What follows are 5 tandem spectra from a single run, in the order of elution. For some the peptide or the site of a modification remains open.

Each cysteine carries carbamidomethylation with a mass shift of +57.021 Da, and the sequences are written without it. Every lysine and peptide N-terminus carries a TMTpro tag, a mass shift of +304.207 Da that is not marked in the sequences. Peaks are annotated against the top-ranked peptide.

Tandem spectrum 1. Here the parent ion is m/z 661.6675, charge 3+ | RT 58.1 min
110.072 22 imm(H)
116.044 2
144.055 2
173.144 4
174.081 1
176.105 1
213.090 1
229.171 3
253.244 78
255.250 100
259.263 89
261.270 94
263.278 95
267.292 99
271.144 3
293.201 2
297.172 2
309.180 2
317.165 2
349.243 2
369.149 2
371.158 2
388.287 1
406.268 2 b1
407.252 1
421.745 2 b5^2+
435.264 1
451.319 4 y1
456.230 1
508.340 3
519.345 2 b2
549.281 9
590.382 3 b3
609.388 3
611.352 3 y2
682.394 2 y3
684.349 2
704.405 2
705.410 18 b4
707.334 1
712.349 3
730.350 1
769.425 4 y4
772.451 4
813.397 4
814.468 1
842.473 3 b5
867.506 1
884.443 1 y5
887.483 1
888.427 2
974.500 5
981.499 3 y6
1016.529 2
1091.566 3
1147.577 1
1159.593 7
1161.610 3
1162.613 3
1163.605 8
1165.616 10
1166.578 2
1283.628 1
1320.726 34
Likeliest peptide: TIADHCPDSACK - 0.90
Modifications: only the fixed ones
Elemental formula: C70[13C]14H137N19[15N]4O27S2
Calculated monoisotopic mass: 1981.9847 Da
Taxon: Cricetulus griseus
Residues the ladder does not order: none

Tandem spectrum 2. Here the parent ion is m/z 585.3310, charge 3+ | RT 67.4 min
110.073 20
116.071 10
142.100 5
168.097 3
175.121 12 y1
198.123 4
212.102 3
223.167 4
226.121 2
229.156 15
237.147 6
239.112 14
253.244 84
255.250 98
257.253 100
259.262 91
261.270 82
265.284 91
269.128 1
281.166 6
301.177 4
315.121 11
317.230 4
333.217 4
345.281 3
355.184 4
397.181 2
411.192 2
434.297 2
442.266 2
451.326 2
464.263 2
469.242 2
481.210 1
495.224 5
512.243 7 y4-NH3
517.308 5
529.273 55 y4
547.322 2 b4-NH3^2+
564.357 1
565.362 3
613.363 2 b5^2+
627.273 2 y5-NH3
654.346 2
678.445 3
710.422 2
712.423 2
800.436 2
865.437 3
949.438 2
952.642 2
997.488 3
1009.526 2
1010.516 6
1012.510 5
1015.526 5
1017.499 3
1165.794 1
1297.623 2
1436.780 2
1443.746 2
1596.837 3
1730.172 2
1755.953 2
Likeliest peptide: KMLEDPQER - 0.80

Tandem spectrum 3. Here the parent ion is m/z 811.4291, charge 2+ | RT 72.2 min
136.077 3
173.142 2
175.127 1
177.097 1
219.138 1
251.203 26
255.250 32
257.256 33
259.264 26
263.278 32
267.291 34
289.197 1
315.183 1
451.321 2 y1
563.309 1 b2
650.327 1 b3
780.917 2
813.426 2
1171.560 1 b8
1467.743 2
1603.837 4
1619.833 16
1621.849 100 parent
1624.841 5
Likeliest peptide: EESTTGFDK - 0.90
Modifications: only the fixed ones
Elemental formula: C58[13C]14H114N12[15N]4O25
Calculated monoisotopic mass: 1620.8492 Da
Residues the ladder does not order: E1-E2, T4-D8

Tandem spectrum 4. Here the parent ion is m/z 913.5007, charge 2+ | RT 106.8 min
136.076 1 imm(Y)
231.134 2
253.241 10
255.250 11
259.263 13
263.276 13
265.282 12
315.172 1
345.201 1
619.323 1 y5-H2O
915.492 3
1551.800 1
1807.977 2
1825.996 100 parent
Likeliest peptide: IISSNQELIYEGR - 0.60

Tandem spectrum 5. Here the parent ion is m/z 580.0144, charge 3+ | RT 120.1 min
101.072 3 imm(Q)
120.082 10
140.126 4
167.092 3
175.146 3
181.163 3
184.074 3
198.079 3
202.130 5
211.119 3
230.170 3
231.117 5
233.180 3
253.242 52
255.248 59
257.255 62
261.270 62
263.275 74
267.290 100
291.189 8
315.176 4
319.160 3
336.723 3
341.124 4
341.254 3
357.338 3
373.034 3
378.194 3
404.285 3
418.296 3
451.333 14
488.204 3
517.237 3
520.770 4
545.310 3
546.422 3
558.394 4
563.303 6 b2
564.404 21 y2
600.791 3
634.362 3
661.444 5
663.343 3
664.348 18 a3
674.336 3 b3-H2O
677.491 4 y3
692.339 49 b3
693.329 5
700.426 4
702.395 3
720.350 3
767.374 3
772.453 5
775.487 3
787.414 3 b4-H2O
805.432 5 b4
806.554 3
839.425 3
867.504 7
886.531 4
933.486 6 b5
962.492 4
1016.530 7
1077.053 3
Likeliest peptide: EEELQQILK - 0.99
Modifications: only the fixed ones
Elemental formula: C65[13C]14H134N14[15N]4O24
Calculated monoisotopic mass: 1737.0169 Da
Taxon: Cricetulus griseus
Residues the ladder does not order: E1-E2, L8-K9

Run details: The sample derives from Cricetulus griseus. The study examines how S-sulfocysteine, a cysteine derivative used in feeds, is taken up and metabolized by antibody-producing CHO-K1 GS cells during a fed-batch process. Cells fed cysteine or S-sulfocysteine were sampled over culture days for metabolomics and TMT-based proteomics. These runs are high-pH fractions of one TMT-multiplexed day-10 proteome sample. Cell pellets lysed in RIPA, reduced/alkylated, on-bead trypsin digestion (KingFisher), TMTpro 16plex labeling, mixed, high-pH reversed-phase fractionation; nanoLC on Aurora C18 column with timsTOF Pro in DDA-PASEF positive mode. The sample: run type: fraction series; strain: CHO-K1 GS; material: cells; extract: tryptic peptides, high pH reversed-phase fraction; fraction: fraction 2. enzyme=trypsin. The instrument used was timsTOF Pro.